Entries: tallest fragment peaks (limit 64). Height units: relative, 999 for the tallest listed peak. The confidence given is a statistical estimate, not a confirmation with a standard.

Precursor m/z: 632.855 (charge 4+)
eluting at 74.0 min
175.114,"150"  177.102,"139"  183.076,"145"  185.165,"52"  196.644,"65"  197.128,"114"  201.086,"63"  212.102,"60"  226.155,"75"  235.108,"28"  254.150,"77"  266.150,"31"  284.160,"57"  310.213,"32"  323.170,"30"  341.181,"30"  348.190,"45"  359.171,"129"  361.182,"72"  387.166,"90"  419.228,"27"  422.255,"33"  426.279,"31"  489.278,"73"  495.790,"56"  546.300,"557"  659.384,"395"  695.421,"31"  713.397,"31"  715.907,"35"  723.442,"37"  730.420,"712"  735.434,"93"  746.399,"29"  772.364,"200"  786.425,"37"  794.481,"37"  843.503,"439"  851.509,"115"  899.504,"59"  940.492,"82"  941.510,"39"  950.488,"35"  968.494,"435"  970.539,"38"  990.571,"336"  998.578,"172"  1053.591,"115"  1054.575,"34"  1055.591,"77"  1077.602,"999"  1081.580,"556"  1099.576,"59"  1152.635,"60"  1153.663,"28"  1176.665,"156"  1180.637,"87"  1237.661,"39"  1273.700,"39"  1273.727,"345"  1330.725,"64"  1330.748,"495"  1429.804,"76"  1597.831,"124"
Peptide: EAGFQTRPVLVGPVSFLALGKADR
Estimated confidence: almost certain
Close rivals: n/a
PTMs: none
Chemical formula: C115H186N32O32
Calculated mass: 2527.3911 Da
Backbone bonds with an ion: 14 of 23
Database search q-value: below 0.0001
Protein: 5-methyltetrahydropteroyltriglutamate--homocysteine S-methyltransferase (SMACR_05345, A0A8S8ZWH3)
Residues: 151-174
Protein's organism: Sordaria macrospora
Neutral mass: 2527.391 Da
Order not fixed by the main ion series: E1-A2, G3-Q5, T6-L10, A22-R24
Fragment matches: y10+ at 1077.602 | y7+ at 730.420 | y5+ at 546.300 | b10-H2O+ at 1081.580 | y13+ at 1330.748 | y8+ at 843.503 | b9-H2O+ at 968.494 | y6+ at 659.384 | y12+ at 1273.727 | y9+ at 990.571 | b7-H2O+ at 772.364 | y19++ at 998.578 | y11+ at 1176.665 | b2-H2O+ at 183.076 | internal PV at 197.128 | b4-H2O+ at 387.166 | b11-H2O+ at 1180.637 | internal VGP at 254.150 | y14+ at 1429.804 | y4+ at 489.278 | y3+ at 361.182 | b2+ at 201.086 | b10+ at 1099.576 | internal PVS at 284.160 | y9++ at 495.790 | internal SFL at 348.190 | b12-H2O+ at 1237.661 | y8++ at 422.255 | internal PVL at 310.213 | internal PVS-H2O at 266.150 | y7-NH3+ at 713.397 | internal GPVS at 341.181 | internal SF at 235.108 | internal SFLA at 419.228

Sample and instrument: Species: Sordaria macrospora. The sample was digested using trypsin.